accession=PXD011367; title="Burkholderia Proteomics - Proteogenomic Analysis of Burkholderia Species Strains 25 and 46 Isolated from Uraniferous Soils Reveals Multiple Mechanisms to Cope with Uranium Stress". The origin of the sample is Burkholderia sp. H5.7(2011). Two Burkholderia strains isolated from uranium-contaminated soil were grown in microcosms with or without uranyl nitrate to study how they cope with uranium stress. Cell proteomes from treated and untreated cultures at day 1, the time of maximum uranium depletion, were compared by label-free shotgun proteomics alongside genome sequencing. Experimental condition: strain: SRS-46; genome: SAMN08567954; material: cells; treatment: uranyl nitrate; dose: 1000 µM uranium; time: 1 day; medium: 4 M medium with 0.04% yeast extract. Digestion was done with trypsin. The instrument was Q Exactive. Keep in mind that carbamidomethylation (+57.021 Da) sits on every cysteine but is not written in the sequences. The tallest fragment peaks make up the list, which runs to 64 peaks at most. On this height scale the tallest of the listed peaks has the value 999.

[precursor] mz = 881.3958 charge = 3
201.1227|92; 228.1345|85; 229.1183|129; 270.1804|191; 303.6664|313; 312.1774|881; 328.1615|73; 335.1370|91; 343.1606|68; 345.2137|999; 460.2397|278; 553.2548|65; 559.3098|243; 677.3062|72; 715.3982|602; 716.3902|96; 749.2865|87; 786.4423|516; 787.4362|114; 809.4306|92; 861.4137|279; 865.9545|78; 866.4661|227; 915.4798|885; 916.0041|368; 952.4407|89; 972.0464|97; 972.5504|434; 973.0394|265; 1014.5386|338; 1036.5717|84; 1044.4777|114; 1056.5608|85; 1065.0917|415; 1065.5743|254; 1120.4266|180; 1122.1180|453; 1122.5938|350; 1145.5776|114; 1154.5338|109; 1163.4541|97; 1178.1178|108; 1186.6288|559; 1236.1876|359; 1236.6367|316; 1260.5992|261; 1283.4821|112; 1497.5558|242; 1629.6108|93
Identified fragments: {"y_3": 345.2137, "y_4": 460.2397, "y_5": 559.3098, "y_7": 715.3982, "y_8": 786.4423, "y_9": 915.4798, "y_10": 1014.5386, "y_11": 1145.5776, "y_12": 1260.5992, "y_20^2+": 1044.4777, "y_22^2+": 1154.5338, "b_3": 335.1370, "b_11": 1120.4266, "b_12": 1283.4821, "int(AGV)": 228.1345}
First choice: GNYGYNAATGEYVDMVEAGVVDPTK, carrying a sodium ion in place of a proton (+21.982 Da) at an undetermined site
P(correct): 90%